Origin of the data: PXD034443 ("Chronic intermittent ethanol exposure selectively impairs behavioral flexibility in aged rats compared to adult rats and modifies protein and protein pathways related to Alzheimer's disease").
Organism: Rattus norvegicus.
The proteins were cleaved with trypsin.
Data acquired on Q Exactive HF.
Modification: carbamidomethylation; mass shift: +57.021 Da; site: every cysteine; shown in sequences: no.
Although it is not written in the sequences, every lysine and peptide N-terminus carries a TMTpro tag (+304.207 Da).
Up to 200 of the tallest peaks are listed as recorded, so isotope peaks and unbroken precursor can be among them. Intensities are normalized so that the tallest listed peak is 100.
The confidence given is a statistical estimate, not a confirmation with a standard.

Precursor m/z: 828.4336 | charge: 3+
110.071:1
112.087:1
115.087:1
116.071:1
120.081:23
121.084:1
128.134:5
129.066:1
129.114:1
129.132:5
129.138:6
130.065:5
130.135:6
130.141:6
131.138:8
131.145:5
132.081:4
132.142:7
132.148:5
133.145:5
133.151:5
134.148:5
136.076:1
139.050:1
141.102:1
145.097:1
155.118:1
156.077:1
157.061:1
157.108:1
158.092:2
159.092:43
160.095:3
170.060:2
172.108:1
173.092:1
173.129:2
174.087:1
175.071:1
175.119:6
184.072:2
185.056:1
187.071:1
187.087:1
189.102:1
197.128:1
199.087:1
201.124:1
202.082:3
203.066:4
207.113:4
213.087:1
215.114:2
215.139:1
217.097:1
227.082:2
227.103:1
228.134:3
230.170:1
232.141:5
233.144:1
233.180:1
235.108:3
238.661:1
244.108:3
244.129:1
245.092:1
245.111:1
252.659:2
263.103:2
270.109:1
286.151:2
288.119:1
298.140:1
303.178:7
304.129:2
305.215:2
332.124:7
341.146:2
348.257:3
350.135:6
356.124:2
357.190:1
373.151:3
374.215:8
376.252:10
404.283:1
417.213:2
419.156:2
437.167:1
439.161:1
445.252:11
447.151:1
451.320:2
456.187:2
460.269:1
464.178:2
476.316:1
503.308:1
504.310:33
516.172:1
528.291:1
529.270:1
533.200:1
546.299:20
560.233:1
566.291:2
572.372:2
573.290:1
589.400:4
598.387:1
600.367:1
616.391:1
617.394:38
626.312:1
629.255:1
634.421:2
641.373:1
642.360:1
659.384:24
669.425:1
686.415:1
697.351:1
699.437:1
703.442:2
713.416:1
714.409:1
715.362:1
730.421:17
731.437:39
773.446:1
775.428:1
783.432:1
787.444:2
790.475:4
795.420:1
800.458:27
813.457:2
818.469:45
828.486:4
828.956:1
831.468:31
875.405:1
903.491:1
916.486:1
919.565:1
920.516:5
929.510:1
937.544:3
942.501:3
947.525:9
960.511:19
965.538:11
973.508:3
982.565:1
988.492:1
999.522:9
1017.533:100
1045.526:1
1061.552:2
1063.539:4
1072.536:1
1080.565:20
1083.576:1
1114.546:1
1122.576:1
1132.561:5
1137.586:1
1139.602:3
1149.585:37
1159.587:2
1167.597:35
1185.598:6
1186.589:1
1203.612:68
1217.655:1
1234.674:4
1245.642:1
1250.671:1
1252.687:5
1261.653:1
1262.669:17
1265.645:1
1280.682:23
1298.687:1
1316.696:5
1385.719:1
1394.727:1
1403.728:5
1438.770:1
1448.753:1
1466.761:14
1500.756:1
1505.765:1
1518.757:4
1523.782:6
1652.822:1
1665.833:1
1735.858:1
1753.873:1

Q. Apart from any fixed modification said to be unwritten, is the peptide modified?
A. No modification to report.

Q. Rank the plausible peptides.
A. AQINSFDSLWGETALTAAAGR [99%]

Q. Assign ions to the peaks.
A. 1017.533: y11, 1203.612: y12, 818.469: b5, 159.092: imm. W, 731.437: b4, 617.394: b3, 1149.585: b8-H2O, 1167.597: b8, 504.310: b2, 831.468: y9, 800.458: b5-H2O, 659.384: y7, 1280.682: b9, 120.081: imm. F, 1080.565: b7, 546.299: y6, 960.511: y10, 730.421: y8, 1262.669: b9-H2O, 1466.761: b10, 445.252: y5, 965.538: b6, 376.252: b1, 999.522: y11-H2O, 947.525: b6-H2O, 131.138: tag reporter, 374.215: y4, 132.142: tag reporter, 303.178: y3, 332.124: int. SFD-H2O, 1185.598: y12-H2O, 350.135: int. SFD, 130.135: tag reporter, 129.138: tag reporter, 1523.782: b11, 130.141: tag reporter, 175.119: y1, 128.134: tag reporter, 132.148: tag reporter, 129.132: tag reporter, 1316.696: y13, 134.148: tag reporter, 1403.728: y14, 1252.687: a9, 131.145: tag reporter, 232.141: y2, 133.145: tag reporter, 133.151: tag reporter, 1063.539: b7-NH3, 1518.757: y15, 207.113: int. SF-CO, 589.400: a3, 790.475: a5, 203.066: int. DS, 937.544: a6, 160.095: imm. W+i, 373.151: int. WGE, 348.257: a1, 942.501: y10-H2O, 1139.602: a8, 244.108: int. WG, 235.108: int. SF, 202.082: int. NS, 228.134: int. IN, 464.178: int. NSFD, 158.092: y1-NH3, 813.457: y9-H2O, 263.103: int. FD, 215.114: y2-NH3, 305.215: whole tag, 184.072: int. NS-H2O, 703.442: a4, 286.151: y3-NH3, 173.129: int. SL-CO, 173.092: int. TA, 270.109: int. GET-H2O, 121.084: imm. F+i, 476.316: a2, 288.119: int. GET, 357.190: y4-NH3, 244.129: int. TAA, 437.167: int. SFDS, 1505.765: b11-H2O, 600.367: b3-NH3, 1045.526: y20-H2O(2+), 1448.753: b10-H2O, 714.409: b4-NH3, 529.270: y6-NH3, 215.139: int. LT, 112.087: imm. R-NH3, 1385.719: y14-H2O, 197.128: int. LT-H2O, 187.071: int. GE, 1438.770: a10, 528.291: y6-H2O, 1652.822: b12, 1500.756: y15-H2O, 174.087: int. NS-CO, 145.097: int. TA-CO, 201.124: int. SL, 642.360: y7-NH3, 157.108: y1-H2O, 1665.833: y16, 641.373: y7-H2O, 1298.687: y13-H2O, 217.097: int. SF-H2O, 185.056: int. DS-H2O, 129.114: imm. R, 175.071: int. DS-CO, 1735.858: b13-H2O, 1753.873: b13, 245.111: int. WG+i, 233.144: y2+i, 129.066: int. AG

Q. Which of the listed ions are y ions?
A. y1, y2, y3, y4, y5, y6, y7, y8, y9, y10, y11, y12, y13, y14, y15 and y16.

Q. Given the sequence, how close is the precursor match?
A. That is an error of +0.5 ppm, since the calculated m/z is 828.4332.